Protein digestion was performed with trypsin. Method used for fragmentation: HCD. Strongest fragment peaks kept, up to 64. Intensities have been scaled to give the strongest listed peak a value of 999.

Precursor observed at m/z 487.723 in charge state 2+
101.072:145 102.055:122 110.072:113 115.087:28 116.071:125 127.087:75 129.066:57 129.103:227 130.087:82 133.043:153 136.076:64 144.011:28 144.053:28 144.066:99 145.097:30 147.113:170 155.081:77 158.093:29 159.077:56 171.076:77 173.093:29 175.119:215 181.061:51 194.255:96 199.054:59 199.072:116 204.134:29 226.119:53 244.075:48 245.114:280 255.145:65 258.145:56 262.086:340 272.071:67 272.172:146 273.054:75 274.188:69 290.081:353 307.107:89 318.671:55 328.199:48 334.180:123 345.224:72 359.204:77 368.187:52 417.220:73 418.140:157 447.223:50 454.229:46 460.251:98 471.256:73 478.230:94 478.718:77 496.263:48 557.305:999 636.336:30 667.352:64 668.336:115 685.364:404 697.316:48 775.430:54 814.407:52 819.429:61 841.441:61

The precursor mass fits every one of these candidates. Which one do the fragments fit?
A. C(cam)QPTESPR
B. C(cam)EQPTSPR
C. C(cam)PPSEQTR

B = C(cam)EQPTSPR.

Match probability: 0.99
Ion assignments: {"y1": 175.119, "y2": 272.172, "y3": 359.204, "y4": 460.251, "y5": 557.305, "y6": 685.364, "y7": 814.407, "b2": 290.081, "b3": 418.140, "y1-17": 158.093, "y2-17": 255.145, "y6-18": 667.352, "y6-17": 668.336, "y6-18^2+": 334.180, "b2-18": 272.071, "a1": 133.043, "a2": 262.086, "precursor-18^2+": 478.718, "internal QP": 226.119, "Q immonium": 101.072, "E immonium": 102.055}